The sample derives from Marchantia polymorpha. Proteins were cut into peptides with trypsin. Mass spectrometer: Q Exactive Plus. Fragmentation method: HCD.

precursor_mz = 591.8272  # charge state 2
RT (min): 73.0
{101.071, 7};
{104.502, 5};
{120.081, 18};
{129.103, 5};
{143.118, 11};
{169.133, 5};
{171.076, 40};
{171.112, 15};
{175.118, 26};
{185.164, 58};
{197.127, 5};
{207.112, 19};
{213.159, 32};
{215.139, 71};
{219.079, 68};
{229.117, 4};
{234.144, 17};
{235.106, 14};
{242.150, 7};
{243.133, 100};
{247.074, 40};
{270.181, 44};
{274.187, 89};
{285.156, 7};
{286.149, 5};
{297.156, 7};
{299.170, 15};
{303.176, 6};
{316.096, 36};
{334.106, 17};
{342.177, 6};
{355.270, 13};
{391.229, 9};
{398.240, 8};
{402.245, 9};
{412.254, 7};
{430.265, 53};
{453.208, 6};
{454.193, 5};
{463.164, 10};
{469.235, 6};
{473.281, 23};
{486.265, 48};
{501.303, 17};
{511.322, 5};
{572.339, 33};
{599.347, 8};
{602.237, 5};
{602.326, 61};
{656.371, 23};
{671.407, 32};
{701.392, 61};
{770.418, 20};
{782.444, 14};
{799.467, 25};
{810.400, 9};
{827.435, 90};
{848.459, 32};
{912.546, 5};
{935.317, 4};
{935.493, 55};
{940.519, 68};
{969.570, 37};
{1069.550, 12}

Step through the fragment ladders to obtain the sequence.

Taking the precursor at m/z 591.8272 with its charge of 2+, we get a neutral mass of 1181.640 Da.

y-ion ladder, read starting at the C-terminus, from H2O plus a proton (19.018):
y1 175.118: +156.100 = R
y2 274.187: +99.069 = V
y4 486.265: +212.078 = perhaps D + P (order unknown)
y5 599.347: +113.082 = L/I
y6 656.371: +57.024 = G
y7 770.418: +114.047 = N
y8 827.435: +57.017 = G
y9 940.519: +113.084 = L/I
Delta (MH+ - last y): 242.13 = perhaps E + L/I, or K + N (order unknown)

These singly charged ions give only part of the sequence: <gap 242.13>LGNGL<gap 212.078>VR. Read L as L or I.

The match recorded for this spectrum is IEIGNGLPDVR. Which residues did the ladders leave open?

- IE: calculated 242.127, observed 242.13
- PD: calculated 212.080, observed 212.078
The peptide's calculated mass is 1181.640 Da.

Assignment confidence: confident, 99%
Ion assignments: 175.12 [y(1)], 274.19 [y(2)], 486.27 [y(4)], 599.35 [y(5)], 656.37 [y(6)], 770.42 [y(7)], 827.44 [y(8)], 940.52 [y(9)], 243.13 [b(2)], 469.24 [y(4)-NH3], 215.14 [a(2)], 285.16 [IGN internal], 342.18 [IGNG internal]
Probably co-isolated: VLGLQVAAPVSK (2+, m/z 591.37): 213.16 [b(2)], 234.14 [y(2)], 270.18 [b(3)], 430.27 [y(4)], 501.30 [y(5)], 511.32 [b(5)], 572.34 [y(6)], 671.41 [y(7)], 799.47 [y(8)], 912.55 [y(9)], 969.57 [y(10)]